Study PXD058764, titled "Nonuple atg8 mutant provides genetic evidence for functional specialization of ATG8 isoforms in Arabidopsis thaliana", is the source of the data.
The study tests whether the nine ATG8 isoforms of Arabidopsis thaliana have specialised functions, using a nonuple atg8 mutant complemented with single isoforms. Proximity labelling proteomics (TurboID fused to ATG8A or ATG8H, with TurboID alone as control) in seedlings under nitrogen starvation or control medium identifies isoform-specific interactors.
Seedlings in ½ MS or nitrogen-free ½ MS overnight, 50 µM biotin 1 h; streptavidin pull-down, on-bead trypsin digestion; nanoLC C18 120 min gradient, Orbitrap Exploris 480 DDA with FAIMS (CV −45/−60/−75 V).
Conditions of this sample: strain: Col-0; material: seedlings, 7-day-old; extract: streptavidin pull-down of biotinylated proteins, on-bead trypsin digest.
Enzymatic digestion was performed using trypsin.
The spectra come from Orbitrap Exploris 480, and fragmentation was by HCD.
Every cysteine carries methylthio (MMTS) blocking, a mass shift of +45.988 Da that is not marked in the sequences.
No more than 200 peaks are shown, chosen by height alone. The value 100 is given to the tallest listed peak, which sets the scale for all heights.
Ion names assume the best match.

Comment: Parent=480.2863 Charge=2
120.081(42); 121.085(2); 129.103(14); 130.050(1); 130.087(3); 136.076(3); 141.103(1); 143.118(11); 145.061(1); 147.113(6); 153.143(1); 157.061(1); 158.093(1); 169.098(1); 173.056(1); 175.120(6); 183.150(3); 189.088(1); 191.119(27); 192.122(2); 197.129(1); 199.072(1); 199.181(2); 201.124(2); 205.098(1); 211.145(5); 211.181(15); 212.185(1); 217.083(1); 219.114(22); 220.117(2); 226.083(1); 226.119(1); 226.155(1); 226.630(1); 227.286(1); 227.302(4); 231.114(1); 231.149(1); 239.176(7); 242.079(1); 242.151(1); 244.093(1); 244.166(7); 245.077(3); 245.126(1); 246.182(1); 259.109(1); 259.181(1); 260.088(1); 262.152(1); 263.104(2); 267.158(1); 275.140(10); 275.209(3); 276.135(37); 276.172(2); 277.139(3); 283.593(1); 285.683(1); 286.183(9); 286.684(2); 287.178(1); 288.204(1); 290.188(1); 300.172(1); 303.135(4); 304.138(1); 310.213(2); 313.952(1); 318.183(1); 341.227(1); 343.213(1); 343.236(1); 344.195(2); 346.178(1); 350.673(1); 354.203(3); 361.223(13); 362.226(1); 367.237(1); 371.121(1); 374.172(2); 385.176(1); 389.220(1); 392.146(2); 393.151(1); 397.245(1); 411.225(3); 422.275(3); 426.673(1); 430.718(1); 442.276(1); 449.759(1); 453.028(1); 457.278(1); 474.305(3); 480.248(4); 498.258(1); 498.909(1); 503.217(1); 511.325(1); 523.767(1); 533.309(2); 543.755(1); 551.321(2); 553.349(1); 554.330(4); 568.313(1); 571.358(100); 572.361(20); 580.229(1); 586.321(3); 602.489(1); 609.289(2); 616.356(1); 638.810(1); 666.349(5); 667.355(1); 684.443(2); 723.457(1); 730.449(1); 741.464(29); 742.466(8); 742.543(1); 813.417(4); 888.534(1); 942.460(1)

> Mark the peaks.
imm F: 120.081
imm F M+1: 121.085
y(1)-NH3: 158.093
y(1): 175.120
IP-CO internal: 183.150
a(2): 191.119
a(2) M+1: 192.122
FG internal: 205.098
IP internal: 211.145
b(2): 219.114
b(2) M+1: 220.117
y(2)-NH3: 245.126
y(2): 262.152
b(3): 276.135
b(3) M+1: 277.139
y(5) 2+: 286.183
y(5) 2+ M+1: 286.684
PLV internal: 310.213
FGI internal: 318.183
y(3)-H2O: 343.213
y(3)-NH3: 344.195
y(3): 361.223
y(3) M+1: 362.226
b(4): 389.220
PLVS internal: 397.245
y(4)-NH3: 457.278
y(4): 474.305
y(5)-H2O: 553.349
y(5)-NH3: 554.330
y(5): 571.358
y(5) M+1: 572.361
y(6): 684.443
y(7)-H2O: 723.457
y(7): 741.464
y(7) M+1: 742.466
y(8): 888.534

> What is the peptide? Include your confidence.
AFGIPLVSR 0.99

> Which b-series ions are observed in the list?
b2, b3 and b4.

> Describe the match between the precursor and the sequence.
Calculated m/z: 480.2873; error: -2.0 ppm.

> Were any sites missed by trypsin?
Count: 0.

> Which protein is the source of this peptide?
Ubiquitin carboxyl-terminal hydrolase 8 (UBP8, Q9C585), residues 577 to 585 (not unique: other genes encoding it, 3).